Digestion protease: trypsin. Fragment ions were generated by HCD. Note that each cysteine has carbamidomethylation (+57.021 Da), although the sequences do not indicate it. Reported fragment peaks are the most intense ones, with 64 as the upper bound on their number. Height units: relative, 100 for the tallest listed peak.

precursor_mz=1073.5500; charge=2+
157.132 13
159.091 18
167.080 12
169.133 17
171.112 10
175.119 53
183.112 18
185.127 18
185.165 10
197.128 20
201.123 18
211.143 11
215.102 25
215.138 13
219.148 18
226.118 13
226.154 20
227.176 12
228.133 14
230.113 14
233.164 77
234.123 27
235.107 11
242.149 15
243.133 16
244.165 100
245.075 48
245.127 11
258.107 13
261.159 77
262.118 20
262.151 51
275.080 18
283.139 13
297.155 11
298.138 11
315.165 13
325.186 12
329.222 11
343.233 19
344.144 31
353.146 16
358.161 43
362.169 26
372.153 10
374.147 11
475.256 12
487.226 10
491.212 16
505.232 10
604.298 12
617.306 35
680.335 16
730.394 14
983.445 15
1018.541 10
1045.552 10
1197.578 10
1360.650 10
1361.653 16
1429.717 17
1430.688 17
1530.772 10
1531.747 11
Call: IFVDELGAQENSLINCVPK (confidence 90%)
Modified residues: only the fixed ones
Molecular formula: C94H152N24O31S
Calculated monoisotopic mass: 2145.0776 Da
Intensity explained: 43%
Bonds covered: 8 of 18
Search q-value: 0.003
Observed mass: 2145.085 Da
Order not shown by the fragments: I1-F2, V3-D4, G7-L13, N15-C16, P18-K19
Fragment assignments:
244.17  y2
343.23  y3
617.31  y5
730.39  y6
1429.72  y13
261.16  b2
475.26  b4
604.30  b5
226.15  y2-H2O
233.16  a2
242.15  int. LGA
297.16  int. NSL-H2O
315.17  int. NSL
344.14  int. VDE
358.16  int. DEL
362.17  int. FVD
372.15  int. QEN
374.15  int. NCV
491.21  int. FVDE